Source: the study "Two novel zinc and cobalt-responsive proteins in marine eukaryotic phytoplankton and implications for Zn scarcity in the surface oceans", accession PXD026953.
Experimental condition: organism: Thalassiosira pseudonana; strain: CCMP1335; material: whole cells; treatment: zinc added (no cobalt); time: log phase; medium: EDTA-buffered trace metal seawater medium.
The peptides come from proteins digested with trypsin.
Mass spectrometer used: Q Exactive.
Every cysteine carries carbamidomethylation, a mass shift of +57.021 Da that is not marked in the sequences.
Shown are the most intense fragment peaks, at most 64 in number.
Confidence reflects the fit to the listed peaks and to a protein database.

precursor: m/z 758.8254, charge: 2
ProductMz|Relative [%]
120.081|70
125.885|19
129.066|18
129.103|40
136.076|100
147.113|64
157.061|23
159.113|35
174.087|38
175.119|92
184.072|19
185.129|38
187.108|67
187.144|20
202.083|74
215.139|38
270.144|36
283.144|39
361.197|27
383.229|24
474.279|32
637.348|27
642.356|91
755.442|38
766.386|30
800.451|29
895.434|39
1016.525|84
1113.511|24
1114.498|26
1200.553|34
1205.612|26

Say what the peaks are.
y1 +R = 175.119, y2 +W = 361.197, y3 +I = 474.279, y4 +Y = 637.348, y5 +E = 766.386, y6 +E = 895.434, y8 +SM = 1113.511, y9 +S = 1200.553, b2 +NS = 202.083, b2-18 = 184.072, a2 = 174.087, immonium Y = 136.076

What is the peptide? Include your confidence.
* NSDSSMEEYIWR (99%)

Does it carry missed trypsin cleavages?
None present.

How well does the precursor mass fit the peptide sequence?
Taking 758.8223 as the calculated m/z, the error equals +4.1 ppm.